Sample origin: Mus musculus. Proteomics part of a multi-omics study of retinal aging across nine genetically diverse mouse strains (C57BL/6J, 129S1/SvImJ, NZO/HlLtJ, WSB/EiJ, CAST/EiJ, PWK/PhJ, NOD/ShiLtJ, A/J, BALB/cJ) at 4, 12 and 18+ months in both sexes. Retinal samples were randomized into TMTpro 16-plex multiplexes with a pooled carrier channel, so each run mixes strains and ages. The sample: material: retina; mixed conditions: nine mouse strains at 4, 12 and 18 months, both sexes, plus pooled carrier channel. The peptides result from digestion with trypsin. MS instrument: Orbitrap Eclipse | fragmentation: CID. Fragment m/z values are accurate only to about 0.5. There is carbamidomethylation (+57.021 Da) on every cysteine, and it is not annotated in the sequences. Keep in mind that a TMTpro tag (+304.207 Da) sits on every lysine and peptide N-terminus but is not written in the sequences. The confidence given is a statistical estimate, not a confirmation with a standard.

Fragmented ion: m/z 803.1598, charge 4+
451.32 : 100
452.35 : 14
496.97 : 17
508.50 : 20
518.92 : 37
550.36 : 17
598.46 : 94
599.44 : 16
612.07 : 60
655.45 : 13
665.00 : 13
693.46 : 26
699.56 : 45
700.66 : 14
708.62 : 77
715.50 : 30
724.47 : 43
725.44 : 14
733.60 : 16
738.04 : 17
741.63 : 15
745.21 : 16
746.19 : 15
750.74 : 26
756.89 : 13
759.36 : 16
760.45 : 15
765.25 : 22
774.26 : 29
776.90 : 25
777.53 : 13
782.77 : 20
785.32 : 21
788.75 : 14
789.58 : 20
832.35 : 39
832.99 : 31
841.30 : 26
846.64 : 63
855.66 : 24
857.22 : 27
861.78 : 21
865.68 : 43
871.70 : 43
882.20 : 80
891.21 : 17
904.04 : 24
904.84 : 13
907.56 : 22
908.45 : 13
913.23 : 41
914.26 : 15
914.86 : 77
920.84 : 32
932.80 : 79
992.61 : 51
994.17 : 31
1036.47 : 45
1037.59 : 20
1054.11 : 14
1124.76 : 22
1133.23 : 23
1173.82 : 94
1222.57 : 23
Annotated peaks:
y1 451.32
y1 iso1 452.35
y2 598.46
y2 iso1 599.44
y3 699.56
y3 iso1 700.66
y10(2+) 724.47
y11(2+) 774.26
b11(2+) 832.35
y4 846.64
y12(2+) 855.66
b12(2+) 882.20
b5 907.56
b5 iso1 908.45
y13(2+) 913.23
b13(2+) 932.80
b6 1036.47
b6 iso1 1037.59
b15(2+) 1054.11
b17(2+) 1133.23
b18-H2O(2+) 1173.82
b8 1222.57
Suggested sequence: LIDNFEGEYDYVTNEGTVFTFK (near certain)
PTMs: only the fixed ones | Formula: C136[13C]14H219N27[15N]4O46 | Theoretical neutral mass: 3208.6102 Da | Mass error: -0.0 ppm | Explained intensity: 46% | Backbone bonds with an ion: 14 of 21 | Protein match: Prolyl endopeptidase (Prep, Q9QUR6) | Precursor neutral mass: 3208.610 Da